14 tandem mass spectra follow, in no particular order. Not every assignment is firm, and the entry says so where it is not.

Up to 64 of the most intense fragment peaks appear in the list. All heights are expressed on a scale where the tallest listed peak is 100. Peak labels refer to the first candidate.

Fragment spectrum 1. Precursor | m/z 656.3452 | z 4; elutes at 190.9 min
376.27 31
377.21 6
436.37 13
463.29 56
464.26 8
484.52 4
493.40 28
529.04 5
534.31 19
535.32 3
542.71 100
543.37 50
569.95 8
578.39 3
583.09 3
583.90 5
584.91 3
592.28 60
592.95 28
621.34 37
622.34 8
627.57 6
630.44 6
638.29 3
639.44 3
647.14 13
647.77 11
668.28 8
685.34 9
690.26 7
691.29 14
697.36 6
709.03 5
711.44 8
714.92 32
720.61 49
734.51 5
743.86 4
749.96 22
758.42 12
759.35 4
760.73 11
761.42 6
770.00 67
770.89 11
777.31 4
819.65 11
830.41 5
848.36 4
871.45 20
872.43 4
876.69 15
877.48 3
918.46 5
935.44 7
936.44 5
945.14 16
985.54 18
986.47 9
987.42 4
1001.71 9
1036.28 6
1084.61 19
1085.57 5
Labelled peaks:
376.27,y1
463.29,y2
534.31,y3
621.34,y4
734.51,y5
569.95,y8++
720.61,y11++
770.00,y12++
819.65,y13++
876.69,y14++
758.42,b5
436.37,b6++
985.54,b7
493.40,b7++
1084.61,b8
592.28,b9++
685.34,b11++
945.14,b15++
1001.71,b16++
871.45,b6 or b14++
377.21,y1 isotope
464.26,y2 isotope
535.32,y3 isotope
622.34,y4 isotope
759.35,b5 isotope
986.47,b7 isotope
1085.57,b8 isotope
Candidates:
1. [+229.1629]-LGEDNINVVEGN[+0.9840]EQFISASK[+229.1629] (likely)
2. [+229.1629]-LGEDNINVVEGNEQ[+0.9840]FISASK[+229.1629] (unlikely)
Species: Bos taurus

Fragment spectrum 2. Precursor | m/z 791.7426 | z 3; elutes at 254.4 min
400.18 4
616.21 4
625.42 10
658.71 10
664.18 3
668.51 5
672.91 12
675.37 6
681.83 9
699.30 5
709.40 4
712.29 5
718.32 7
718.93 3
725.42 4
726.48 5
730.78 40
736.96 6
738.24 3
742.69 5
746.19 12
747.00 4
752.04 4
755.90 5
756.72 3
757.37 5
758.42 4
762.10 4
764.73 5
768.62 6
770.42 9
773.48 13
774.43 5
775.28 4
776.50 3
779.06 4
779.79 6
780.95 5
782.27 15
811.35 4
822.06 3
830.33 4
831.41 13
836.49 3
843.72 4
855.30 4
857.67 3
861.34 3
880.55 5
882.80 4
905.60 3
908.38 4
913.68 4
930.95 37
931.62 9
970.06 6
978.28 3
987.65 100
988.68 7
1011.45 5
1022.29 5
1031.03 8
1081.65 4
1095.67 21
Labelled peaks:
712.29,y6
811.35,y7
1011.45,y9
905.60,b7
625.42,b10++
681.83,b11++
746.19,b12++
782.27,b13++
831.41,b14++
930.95,b16++
987.65,b17++
672.91,b11-H2O++
1095.67,b19-H2O++
Candidates:
1. [+229.1629]-GIGTVTFEQSIEAVQAISM[+15.9949]F (probable)
Mass error: -3.2 ppm | Species: Rattus norvegicus | Residues the ladder does not order: G1-F7, E8-S10, Q15-A16, S18-F20

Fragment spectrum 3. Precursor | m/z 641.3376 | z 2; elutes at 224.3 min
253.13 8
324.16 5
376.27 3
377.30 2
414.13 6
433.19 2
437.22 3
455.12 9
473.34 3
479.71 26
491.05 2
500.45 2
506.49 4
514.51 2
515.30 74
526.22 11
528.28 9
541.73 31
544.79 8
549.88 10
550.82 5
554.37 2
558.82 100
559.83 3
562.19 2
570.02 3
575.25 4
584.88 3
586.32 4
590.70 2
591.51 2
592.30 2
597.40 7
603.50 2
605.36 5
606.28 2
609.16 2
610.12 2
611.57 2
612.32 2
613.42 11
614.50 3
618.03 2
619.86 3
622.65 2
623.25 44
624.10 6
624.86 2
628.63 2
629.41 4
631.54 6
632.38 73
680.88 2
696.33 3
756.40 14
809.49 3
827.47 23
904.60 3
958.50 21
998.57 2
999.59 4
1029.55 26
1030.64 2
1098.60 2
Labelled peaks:
253.13,y2
324.16,y3
455.12,y4
526.22,y5
696.33,y7
473.34,b3
586.32,b4
756.40,b6
827.47,b7
958.50,b8
1029.55,b9
437.22,y4-H2O
1098.60,b10-H2O
632.38,precursor-H2O++
1030.64,b9 isotope
Candidates:
1. [+229.1629]-GGELGLAMASF (confident)
Mass error: -2.4 ppm | Residues the ladder does not order: G1-E3, G5-L6, S10-F11

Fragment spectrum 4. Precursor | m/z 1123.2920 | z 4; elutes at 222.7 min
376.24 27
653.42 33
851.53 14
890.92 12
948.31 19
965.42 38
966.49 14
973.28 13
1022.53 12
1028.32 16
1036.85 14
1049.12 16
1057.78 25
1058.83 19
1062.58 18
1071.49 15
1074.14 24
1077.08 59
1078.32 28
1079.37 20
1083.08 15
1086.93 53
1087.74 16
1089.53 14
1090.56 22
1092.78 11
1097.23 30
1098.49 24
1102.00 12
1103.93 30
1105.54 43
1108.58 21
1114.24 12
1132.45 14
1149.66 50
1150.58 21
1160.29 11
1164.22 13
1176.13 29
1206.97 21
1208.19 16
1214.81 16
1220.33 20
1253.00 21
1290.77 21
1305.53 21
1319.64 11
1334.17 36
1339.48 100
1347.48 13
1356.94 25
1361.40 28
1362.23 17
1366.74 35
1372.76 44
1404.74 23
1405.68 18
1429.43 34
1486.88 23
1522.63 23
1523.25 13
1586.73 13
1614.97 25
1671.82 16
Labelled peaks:
376.24,y1
851.53,y5
965.42,y6
1319.64,y10
890.92,y15++
1097.23,y19++
1062.58,y28+++
1305.53,b10
653.42,b10++
1404.74,b11
1429.43,b24++
1486.88,b25++
1522.63,b26++
1614.97,b29++
1372.76,y11-H2O
1149.66,y8 or b19++
966.49,y6 isotope
1405.68,b11 isotope
Candidates:
1. [+229.1629]-GILGYTEDQVVSC[+57.0215]DFNS[-18.0106]NSHSSTFDAGAGIALNDNFVK[+229.1629] (unlikely)
2. [+229.1629]-GILGYTEDQVVSC[+57.0215]D[-18.0106]FNSNSHSSTFDAGAGIALNDNFVK[+229.1629] (unlikely)
3. [+229.1629]-GILGYTEDQVVS[-18.0106]C[+57.0215]DFNSNSHSSTFDAGAGIALNDNFVK[+229.1629] (unlikely)
4. [+229.1629]-GILGYTEDQVVSC[+57.0215]DFNSNS[-18.0106]HSSTFDAGAGIALNDNFVK[+229.1629] (unlikely)

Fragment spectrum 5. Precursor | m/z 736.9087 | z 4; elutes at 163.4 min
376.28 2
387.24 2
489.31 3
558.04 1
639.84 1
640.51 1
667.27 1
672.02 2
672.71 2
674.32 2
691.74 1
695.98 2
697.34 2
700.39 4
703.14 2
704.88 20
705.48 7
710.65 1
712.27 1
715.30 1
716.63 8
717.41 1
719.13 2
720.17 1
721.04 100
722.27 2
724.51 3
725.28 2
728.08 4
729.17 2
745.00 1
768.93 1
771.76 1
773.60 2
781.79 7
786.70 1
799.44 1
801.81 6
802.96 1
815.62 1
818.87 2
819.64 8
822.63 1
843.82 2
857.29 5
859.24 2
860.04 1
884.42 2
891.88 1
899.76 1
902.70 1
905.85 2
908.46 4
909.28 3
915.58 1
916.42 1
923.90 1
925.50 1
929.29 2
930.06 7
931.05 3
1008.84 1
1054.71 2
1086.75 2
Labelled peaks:
801.81,y11++
387.24,b2++
672.02,b7++
Candidates:
1. [+229.1629]-WK[+229.1629]PPM[+15.9949]IDNPN[+0.9840]YQGIWK[+229.1629]PR (unlikely)
2. [+229.1629]-WK[+229.1629]PPM[+15.9949]IDN[+0.9840]PNYQGIWK[+229.1629]PR (unlikely)
3. [+229.1629]-WK[+229.1629]PPM[+15.9949]IDNPNYQGIWK[+229.1629]PR via the M+1 peak (unlikely)

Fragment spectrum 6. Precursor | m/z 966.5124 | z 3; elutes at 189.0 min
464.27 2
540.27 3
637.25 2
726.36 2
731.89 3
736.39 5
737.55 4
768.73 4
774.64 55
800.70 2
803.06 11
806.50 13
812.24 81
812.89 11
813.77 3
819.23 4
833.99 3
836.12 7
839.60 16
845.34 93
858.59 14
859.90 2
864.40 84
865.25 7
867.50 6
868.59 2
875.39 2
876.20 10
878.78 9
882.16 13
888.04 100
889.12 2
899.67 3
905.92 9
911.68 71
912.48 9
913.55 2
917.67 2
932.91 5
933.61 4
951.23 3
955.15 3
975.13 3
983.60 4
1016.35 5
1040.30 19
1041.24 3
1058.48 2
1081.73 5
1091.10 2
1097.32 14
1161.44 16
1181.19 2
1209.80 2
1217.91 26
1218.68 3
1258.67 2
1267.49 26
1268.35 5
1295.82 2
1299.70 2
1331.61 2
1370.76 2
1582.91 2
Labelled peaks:
1081.73,y18++
637.25,b4
736.39,b5
867.50,b6
540.27,b8++
876.20,b12++
932.91,b13++
983.60,b14++
1040.30,b15++
1097.32,b16++
1161.44,b17++
774.64,b17+++
1217.91,b18++
1267.49,b19++
845.34,b19+++
864.40,b20+++
888.04,b21+++
911.68,b22+++
868.59,b6 isotope
Candidates:
1. [+229.1629]-NHGVVMPDANK[+229.1629]ENTLNQLVGAAF (confident)
Mass error: -4.0 ppm | Species: Rattus norvegicus | Residues the ladder does not order: N1-V4, P7-D8, A9-E12

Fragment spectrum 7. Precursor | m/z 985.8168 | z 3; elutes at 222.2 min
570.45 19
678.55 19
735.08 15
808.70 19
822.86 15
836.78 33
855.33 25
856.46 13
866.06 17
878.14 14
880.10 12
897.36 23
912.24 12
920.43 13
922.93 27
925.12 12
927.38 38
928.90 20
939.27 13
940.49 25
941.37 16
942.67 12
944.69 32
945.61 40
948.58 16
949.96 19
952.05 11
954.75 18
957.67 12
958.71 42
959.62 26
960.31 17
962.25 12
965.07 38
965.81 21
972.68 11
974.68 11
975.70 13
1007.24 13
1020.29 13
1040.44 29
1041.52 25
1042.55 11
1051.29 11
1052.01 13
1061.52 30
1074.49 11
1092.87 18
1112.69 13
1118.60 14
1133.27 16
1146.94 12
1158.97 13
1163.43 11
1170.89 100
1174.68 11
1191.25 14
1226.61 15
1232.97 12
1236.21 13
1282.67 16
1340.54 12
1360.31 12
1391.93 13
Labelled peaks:
855.33,y7
1040.44,y10
1226.61,y11
1340.54,y12
965.07,y17++
570.45,b8++
808.70,b12++
958.71,b14++
1051.29,b17++
856.46,y7 isotope
1041.52,y10 isotope
Candidates:
1. [+229.1629]-VAHNFNNLFSIENWGGATFDVAM[+15.9949]R (likely)

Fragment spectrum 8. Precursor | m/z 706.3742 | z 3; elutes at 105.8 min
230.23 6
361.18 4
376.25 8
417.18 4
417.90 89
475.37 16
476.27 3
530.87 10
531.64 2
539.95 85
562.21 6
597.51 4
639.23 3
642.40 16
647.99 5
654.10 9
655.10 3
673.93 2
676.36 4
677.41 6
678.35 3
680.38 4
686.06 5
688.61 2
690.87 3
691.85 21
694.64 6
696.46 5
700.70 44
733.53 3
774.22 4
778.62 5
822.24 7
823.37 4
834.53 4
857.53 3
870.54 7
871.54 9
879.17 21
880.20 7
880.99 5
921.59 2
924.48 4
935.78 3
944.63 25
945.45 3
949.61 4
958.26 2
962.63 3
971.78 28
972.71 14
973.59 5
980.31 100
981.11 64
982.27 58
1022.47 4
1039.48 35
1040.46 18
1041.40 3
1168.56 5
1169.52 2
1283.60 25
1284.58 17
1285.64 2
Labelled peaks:
376.25,y1
733.53,y2
834.53,y3
417.90,y3++
949.61,y4
539.95,y5++
597.51,y6++
647.99,y7++
778.62,y9++
822.24,y10++
879.17,y11++
361.18,b1
475.37,b2
562.21,b3
924.48,b6
1039.48,b7
1168.56,b8
1283.60,b9
642.40,b9++
871.54,b11++
700.70,precursor-H2O+++
476.27,b2 isotope
1040.46,b7 isotope
1169.52,b8 isotope
1284.58,b9 isotope
Candidates:
1. [+229.1629]-MNSFNTDEDTK[+229.1629]K[+229.1629] (confident)
Mass error: -3.4 ppm | Species: Rattus norvegicus | Residues the ladder does not order: F4-N5

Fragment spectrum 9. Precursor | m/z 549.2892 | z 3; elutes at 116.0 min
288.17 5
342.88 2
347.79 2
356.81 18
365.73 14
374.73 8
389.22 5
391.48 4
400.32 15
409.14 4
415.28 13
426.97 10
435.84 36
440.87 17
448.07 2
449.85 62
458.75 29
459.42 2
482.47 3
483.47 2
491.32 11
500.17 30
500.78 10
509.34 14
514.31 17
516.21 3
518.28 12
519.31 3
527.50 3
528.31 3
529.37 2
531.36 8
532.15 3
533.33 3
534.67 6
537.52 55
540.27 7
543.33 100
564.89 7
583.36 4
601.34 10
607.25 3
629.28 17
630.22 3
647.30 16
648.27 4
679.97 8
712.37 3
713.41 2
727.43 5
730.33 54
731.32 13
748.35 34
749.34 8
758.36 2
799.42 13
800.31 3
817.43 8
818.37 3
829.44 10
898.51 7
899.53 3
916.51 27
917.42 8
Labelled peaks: nothing assigned
Candidates: not identified

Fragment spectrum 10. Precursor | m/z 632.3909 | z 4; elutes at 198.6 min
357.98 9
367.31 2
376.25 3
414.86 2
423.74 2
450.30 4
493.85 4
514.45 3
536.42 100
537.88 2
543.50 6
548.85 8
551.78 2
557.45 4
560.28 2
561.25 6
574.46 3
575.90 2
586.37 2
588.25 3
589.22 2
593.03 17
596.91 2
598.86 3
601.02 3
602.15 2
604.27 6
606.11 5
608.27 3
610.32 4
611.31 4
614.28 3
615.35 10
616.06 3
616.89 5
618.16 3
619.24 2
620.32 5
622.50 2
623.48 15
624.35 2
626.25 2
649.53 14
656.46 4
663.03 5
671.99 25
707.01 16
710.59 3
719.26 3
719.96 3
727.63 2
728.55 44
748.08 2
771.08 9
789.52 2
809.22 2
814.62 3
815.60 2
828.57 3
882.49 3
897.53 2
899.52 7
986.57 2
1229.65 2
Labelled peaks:
376.25,y1
536.42,y5++
593.03,y6++
649.53,y7++
707.01,y8++
771.08,y9++
814.62,y10++
656.46,b4
899.52,b7
986.57,b8
493.85,b8++
1229.65,b10
615.35,b10++
671.99,b11++
728.55,b12++
897.53,b15++
882.49,b7-NH3
548.85,b9-H2O++
Candidates:
1. [+229.1629]-VTILN[+0.9840]GASQDLIPQLK[+229.1629]K[+229.1629] (probable)
Mass error: -2.2 ppm | Species: Rattus norvegicus | Residues the ladder does not order: V1-L4, N5-A7, P13-L15

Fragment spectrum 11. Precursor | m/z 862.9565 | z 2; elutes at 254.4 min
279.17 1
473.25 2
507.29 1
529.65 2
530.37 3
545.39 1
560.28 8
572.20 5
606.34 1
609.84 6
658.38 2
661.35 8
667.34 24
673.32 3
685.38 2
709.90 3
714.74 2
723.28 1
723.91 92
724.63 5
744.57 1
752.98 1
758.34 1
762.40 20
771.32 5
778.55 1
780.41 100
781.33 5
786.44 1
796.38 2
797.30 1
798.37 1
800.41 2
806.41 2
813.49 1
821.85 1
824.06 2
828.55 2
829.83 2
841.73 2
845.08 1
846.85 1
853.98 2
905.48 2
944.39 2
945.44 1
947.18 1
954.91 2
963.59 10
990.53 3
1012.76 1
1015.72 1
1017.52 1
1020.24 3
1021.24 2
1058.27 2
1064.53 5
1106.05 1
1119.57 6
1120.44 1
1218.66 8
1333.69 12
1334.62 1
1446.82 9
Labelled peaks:
507.29,y4
963.59,y8
1064.53,y9
661.35,b4
762.40,b5
990.53,b7
1119.57,b8
1218.66,b9
1333.69,b10
1446.82,b11
1120.44,b8 isotope
1334.62,b10 isotope
Candidates:
1. [+229.1629]-FGQVTPMEVDILF (confident)
Mass error: -4.3 ppm | Species: Rattus norvegicus | Residues the ladder does not order: F1-V4, P6-M7, L12-F13

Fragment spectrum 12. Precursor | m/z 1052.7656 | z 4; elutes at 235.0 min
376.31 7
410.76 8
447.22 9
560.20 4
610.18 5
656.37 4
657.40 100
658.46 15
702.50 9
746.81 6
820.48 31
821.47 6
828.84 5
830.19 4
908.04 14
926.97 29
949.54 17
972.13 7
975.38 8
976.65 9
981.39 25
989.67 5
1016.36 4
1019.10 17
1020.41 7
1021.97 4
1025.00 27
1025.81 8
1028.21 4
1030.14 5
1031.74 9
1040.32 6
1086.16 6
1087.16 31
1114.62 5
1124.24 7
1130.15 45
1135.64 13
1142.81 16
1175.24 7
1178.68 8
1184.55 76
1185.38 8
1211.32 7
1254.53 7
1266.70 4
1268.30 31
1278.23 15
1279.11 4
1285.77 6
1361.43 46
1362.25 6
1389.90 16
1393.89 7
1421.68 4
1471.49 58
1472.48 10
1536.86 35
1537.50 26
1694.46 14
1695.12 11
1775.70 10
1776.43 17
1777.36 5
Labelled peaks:
376.31,y1
447.22,y2
560.20,y3
657.40,y4
820.48,y5
410.76,y5++
949.54,y6
1135.64,y7
1266.70,y8
1019.10,y15++
1393.89,y21++
1114.62,y26+++
1421.68,b10
1021.97,b15++
1086.16,b16++
1142.81,b17++
1211.32,b18++
1268.30,b20++
1361.43,b21++
1389.90,b22++
1471.49,b23++
1536.86,b24++
1694.46,b26++
1775.70,b27++
658.46,y4 isotope
821.47,y5 isotope
Candidates:
1. [+229.1629]-YWASELQNTVAYQC[+57.0215]VQLHGGWGYMWEYPIAK[+229.1629] via the M+1 peak (likely)

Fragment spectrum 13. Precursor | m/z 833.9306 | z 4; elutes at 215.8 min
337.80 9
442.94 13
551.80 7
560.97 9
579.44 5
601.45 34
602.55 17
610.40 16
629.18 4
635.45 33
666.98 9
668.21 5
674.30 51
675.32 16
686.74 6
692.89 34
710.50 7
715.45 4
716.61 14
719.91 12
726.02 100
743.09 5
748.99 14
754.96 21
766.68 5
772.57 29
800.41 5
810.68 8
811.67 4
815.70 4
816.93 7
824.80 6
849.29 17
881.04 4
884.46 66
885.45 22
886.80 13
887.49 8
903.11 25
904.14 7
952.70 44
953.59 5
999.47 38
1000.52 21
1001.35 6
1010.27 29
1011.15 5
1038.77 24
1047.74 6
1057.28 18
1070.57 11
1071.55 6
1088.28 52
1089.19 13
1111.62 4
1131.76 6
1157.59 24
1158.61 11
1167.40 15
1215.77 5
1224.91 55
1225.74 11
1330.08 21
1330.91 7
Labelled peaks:
674.30,y5
337.80,y5++
884.46,y7
442.94,y7++
999.47,y8
1070.57,y9
1157.59,y10
579.44,y10++
1057.28,y17++
560.97,b9++
610.40,b10++
666.98,b11++
903.11,b13++
952.70,b14++
1010.27,b15++
1038.77,b16++
1088.28,b17++
1131.76,b18++
1167.40,b19++
1224.91,b20++
1330.08,b22++
887.49,b7-NH3
1215.77,b20-H2O++
675.32,y5 isotope
885.45,y7 isotope
1071.55,y9 isotope
1158.61,y10 isotope
Candidates:
1. [+229.1629]-TSNTN[+0.9840]GVDTVLDK[+229.1629]VDGVSADPIPESWR via the M+1 peak (likely)
2. [+229.1629]-TSN[+0.9840]TNGVDTVLDK[+229.1629]VDGVSADPIPESWR via the M+1 peak (unlikely)

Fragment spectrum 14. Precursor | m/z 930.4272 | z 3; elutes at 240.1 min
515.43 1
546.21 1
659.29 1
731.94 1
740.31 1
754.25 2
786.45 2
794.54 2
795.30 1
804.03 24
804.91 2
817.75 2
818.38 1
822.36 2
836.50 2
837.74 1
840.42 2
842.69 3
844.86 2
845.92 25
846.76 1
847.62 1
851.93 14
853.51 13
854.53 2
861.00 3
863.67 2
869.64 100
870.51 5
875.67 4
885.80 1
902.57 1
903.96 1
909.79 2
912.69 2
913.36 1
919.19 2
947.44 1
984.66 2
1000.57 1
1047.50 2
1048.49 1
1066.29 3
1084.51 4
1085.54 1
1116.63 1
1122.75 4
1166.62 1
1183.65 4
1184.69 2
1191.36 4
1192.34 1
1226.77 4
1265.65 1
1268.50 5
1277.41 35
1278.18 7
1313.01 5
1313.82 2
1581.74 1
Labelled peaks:
822.36,y7
1084.51,y9
1183.65,y10
1047.50,b7
804.03,b12++
853.51,b13++
1122.75,b17++
1191.36,b18++
1226.77,b19++
1277.41,b20++
1313.01,b21++
1048.49,b7 isotope
1085.54,y9 isotope
1184.69,y10 isotope
Candidates:
1. [+229.1629]-EMQENDASMQNVVFDYLHATAF (confident)
Mass error: -2.8 ppm | Species: Rattus norvegicus | Residues the ladder does not order: E1-A7, S8-V12, F14-D15, Y16-L17

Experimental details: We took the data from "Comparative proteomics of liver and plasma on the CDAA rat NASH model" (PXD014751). Species: Rattus norvegicus. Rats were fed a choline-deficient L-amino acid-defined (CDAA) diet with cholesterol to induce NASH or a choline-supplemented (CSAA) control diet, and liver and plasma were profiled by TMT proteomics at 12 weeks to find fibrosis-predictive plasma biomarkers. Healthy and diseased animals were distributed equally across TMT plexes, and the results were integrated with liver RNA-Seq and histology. Sample details: strain: Han Wistar (RjHan:WI); time: 12 weeks on diet; diet: CDAA and CSAA animals mixed in one TMT plex. For digestion, trypsin was used. Instrument: Orbitrap Fusion Lumos (fragmentation by CID). The fragment scans are low resolution (about ±0.5 m/z).